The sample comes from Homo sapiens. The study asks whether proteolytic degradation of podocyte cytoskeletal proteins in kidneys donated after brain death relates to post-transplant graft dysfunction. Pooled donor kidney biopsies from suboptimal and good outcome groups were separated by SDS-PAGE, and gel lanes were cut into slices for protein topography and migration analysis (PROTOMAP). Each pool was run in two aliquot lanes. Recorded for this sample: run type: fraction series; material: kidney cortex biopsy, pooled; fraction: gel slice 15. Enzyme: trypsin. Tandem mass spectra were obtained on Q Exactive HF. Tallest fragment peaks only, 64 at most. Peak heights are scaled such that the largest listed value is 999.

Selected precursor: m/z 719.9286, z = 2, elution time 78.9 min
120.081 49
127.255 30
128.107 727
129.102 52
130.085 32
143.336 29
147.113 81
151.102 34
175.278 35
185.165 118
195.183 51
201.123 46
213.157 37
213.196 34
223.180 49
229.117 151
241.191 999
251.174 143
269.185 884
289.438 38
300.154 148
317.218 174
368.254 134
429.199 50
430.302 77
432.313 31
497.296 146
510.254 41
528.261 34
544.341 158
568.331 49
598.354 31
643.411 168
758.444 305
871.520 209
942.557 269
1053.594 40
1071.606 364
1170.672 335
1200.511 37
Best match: [Acetyl]-LLVEALDVNIGIK
Certainty: probable, 85%
Molecular formula: C66H115N15O20; Calculated monoisotopic mass: 1437.8443 Da; Error: -1.1 ppm; Matched intensity: 92%; Protein: Gamma-butyrobetaine dioxygenase (BBOX1, O75936); Location: 53-65; Neutral mass: 1437.843 Da; Order taken from the database: L1-L2, G11-I12
Fragment matches:
* 241.191 = a2+
* 269.185 = b2+
* 128.107 = a1+
* 1071.606 = y10+
* 1170.672 = y11+
* 758.444 = y7+
* 942.557 = y9+
* 871.520 = y8+
* 317.218 = y3+
* 643.411 = y6+
* 544.341 = y5+
* 229.117 = VE internal
* 300.154 = VEA internal
* 497.296 = b4+
* 251.174 = b2-H2O+
* 368.254 = b3+
* 185.165 = LV-CO internal
* 147.113 = y1+
* 430.302 = y4+
* 129.102 = y1-H2O+
* 429.199 = EALD internal
* 568.331 = b5+
* 201.123 = VE-CO internal
* 1053.594 = y10-H2O+
* 213.157 = LV internal
* 130.085 = y1-NH3+